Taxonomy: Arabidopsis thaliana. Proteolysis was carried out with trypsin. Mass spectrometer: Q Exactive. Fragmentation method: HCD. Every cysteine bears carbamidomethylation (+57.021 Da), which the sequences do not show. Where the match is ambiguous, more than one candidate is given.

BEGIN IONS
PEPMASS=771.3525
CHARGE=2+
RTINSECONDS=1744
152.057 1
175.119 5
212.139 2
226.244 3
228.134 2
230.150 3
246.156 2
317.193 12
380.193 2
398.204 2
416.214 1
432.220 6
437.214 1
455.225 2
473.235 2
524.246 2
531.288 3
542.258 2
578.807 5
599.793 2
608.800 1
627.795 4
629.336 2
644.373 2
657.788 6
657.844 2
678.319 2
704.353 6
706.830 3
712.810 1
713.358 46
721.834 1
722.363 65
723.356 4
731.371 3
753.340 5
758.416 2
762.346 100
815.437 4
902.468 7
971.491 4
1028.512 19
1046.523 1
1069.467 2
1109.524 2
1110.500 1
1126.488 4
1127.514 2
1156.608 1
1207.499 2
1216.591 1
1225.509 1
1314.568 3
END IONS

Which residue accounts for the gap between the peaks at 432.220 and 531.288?
The gap comes to 99.068. The residue that fits is valine (V), residue mass 99.068.

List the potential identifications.
EGTKGS(ph)SGNLVDAAR
Estimated confidence: high, 98%

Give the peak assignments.
175.119 -> y1 | 246.156 -> y2 | 317.193 -> y3 | 432.220 -> y4 | 531.288 -> y5 | 644.373 -> y6 | 758.416 -> y7 | 815.437 -> y8 | 902.468 -> y9 | 1069.467 -> y10 | 1126.488 -> y11 | 627.795 -> y12^2+ | 678.319 -> y13^2+ | 706.830 -> y14^2+ | 416.214 -> b4 | 473.235 -> b5 | 1225.509 -> b12 | 971.491 -> y10-H3PO4 | 1028.512 -> y11-H3PO4 | 1156.608 -> y12-H3PO4 | 578.807 -> y12-H3PO4^2+ | 629.336 -> y13-H3PO4^2+ | 657.844 -> y14-H3PO4^2+ | 398.204 -> b4-H2O | 455.225 -> b5-H2O | 542.258 -> b6-H3PO4 | 1207.499 -> b12-H2O | 599.793 -> b13-H3PO4^2+ | 722.363 -> prec-H3PO4^2+ | 762.346 -> prec-H2O^2+ | 212.139 -> int TK-H2O | 228.134 -> int NL | 230.150 -> int TK

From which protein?
Small GTPase LIP1 (LIP1, Q9C5J9), residues 168 to 182; the same sequence is also encoded elsewhere (other genes: 1).

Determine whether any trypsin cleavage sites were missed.
1, C-terminal to K4.

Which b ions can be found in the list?
b4, b5 and b12.